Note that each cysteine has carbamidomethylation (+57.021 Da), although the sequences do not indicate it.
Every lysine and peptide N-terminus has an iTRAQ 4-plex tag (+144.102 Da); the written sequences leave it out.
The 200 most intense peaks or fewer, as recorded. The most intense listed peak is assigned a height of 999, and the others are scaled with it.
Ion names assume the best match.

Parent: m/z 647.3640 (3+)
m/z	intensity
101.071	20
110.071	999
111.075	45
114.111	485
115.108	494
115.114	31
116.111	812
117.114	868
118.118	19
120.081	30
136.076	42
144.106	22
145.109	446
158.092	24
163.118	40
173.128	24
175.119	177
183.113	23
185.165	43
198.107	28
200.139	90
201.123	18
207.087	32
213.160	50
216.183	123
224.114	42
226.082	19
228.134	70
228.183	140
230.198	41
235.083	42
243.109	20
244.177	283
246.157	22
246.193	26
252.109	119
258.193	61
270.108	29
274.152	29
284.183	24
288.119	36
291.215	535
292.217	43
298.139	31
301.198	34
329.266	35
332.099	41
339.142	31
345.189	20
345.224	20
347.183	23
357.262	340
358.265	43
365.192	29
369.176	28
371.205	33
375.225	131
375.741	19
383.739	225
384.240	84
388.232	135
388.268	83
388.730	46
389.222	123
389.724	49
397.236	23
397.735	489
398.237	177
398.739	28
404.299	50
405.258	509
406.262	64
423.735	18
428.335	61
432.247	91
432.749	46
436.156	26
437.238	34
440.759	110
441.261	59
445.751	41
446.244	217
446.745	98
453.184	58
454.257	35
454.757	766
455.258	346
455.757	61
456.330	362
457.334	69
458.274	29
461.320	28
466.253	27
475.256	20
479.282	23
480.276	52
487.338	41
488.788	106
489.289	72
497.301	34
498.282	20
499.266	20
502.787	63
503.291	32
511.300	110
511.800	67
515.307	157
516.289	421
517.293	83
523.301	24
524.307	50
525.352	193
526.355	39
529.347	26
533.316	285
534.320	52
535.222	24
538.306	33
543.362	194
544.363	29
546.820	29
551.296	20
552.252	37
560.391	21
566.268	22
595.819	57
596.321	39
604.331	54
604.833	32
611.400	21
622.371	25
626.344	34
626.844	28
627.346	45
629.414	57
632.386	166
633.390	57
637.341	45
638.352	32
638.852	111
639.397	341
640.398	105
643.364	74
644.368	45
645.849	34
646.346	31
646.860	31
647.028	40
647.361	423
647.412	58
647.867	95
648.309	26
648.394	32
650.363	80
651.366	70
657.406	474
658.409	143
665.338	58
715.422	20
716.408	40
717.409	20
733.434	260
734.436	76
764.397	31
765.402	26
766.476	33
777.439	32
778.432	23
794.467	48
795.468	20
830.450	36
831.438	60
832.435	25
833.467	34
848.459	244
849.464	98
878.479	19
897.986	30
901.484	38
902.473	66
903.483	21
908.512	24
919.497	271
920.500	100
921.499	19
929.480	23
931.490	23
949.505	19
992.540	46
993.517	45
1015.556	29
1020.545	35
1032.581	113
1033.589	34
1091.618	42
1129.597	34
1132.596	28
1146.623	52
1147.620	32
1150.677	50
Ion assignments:
291.215  y1
405.258  y2
533.316  y3
632.386  y4
733.434  y5
848.459  y6
919.497  y7
1032.581  y8
1146.623  y9
244.177  b1
357.262  b2
456.330  b3
543.362  b4
657.406  b5
794.467  b6
397.735  b6++
908.512  b7
454.757  b7++
511.300  b8++
546.820  b9++
604.331  b10++
388.232  y2-NH3
515.307  y3-H2O
516.289  y3-NH3
715.422  y5-H2O
716.408  y5-NH3
830.450  y6-H2O
831.438  y6-NH3
901.484  y7-H2O
902.473  y7-NH3
1015.556  y8-NH3
1129.597  y9-NH3
525.352  b4-H2O
639.397  b5-H2O
777.439  b6-NH3
389.222  b6-NH3++
445.751  b7-H2O++
446.244  b7-NH3++
502.787  b8-NH3++
538.306  b9-NH3++
595.819  b10-NH3++
216.183  a1
329.266  a2
428.335  a3
629.414  a5
647.361  prec+++
173.128  internal TV-CO
183.113  internal TV-H2O
185.165  internal IV-CO
200.139  internal NL-CO
201.123  internal TV
213.160  internal IV
224.114  internal NH-CO
228.134  internal NL
243.109  internal QN
252.109  internal NH
270.108  internal ADT-H2O
288.119  internal ADT
339.142  internal SNH
365.192  internal HNL
453.184  internal SNHN
101.071  imm. Q
110.071  imm. H
145.109  whole tag
114.111  reporter ion
115.108  reporter ion
115.114  reporter ion
116.111  reporter ion
117.114  reporter ion
111.075  imm. H 13C
118.118  reporter ion 13C
292.217  y1 13C
358.265  b2 13C
389.724  b6-NH3++ 13C
398.237  b6++ 13C
398.739  b6++ 13C2
406.262  y2 13C
446.745  b7-NH3++ 13C
455.258  b7++ 13C
455.757  b7++ 13C2
457.334  b3 13C
503.291  b8-NH3++ 13C
511.800  b8++ 13C
517.293  y3-NH3 13C
526.355  b4-H2O 13C
534.320  y3 13C
544.363  b4 13C
596.321  b10-NH3++ 13C
604.833  b10++ 13C
633.390  y4 13C
640.398  b5-H2O 13C
658.409  b5 13C
717.409  y5-NH3 13C
734.436  y5 13C
795.468  b6 13C
832.435  y6-NH3 13C
849.464  y6 13C
903.483  y7-NH3 13C
920.500  y7 13C
921.499  y7 13C2
1033.589  y8 13C
1147.620  y9 13C
What it could be:
* VIVSNHNLADTVQNK (prob. 0.99)
Mods: only the fixed ones
Elemental formula: C78[13C]6H142N24[15N]2O26
Monoisotopic mass: 1939.0731 Da
Error: -1.5 ppm
Bond coverage: 14 of 14
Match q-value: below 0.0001
Species: Mus musculus
Precursor neutral mass: 1939.070 Da

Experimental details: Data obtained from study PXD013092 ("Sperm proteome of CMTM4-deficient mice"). Sample organism: Mus musculus. Proteins were proteolysed with trypsin. MS instrument: Q Exactive.